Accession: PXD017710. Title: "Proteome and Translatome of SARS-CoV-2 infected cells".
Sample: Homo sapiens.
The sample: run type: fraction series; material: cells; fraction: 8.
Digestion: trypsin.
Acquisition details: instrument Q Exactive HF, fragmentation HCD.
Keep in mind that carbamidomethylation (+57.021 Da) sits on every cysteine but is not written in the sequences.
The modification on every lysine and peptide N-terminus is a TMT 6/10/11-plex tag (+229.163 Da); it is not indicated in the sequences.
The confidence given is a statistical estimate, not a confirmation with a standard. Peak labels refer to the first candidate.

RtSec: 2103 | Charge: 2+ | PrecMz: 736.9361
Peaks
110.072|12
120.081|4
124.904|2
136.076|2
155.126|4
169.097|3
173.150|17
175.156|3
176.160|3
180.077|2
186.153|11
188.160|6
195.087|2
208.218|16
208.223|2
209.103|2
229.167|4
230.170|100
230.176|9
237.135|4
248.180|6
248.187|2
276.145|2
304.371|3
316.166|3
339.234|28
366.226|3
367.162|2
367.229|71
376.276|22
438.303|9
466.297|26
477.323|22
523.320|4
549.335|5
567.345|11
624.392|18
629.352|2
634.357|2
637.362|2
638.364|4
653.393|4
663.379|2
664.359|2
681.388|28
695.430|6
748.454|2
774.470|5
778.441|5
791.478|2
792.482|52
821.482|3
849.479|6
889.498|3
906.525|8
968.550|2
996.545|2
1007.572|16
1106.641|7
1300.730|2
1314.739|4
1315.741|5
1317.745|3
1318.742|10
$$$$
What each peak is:
  376.276 y1+ +K
  477.323 y2+ +T
  624.392 y3+ +F
  695.430 y4+ +A
  792.482 y5+ +P
  906.525 y6+ +N
  1007.572 y7+ +T
  1106.641 y8+ +V
  367.229 b1+ +H
  466.297 b2+ +V
  567.345 b3+ +T
  681.388 b4+ +N
  778.441 b5+ +P
  849.479 b6+ +A
  996.545 b7+ +F
  774.470 y5-H2O+
  889.498 y6-NH3+
  549.335 b3-H2O+
  663.379 b4-H2O+
  664.359 b4-NH3+
  339.234 a1+
  438.303 a2+
  653.393 a4+
  821.482 a6+
  968.550 a7+
  169.097 internal PA
  316.166 internal PAF
  110.072 imm(H)
  120.081 imm(F)
  230.170 whole tag
Candidates:
  HVTNPAFTK - 99%
Formula: C62[13C]8H111N15[15N]2O17 | Intensity explained: 76% | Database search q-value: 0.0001 | Protein match: SWI/SNF complex subunit SMARCC1 (SMARCC1, Q92922) | Location: 95-103 | Taxon: Homo sapiens | Neutral mass: 1471.858 Da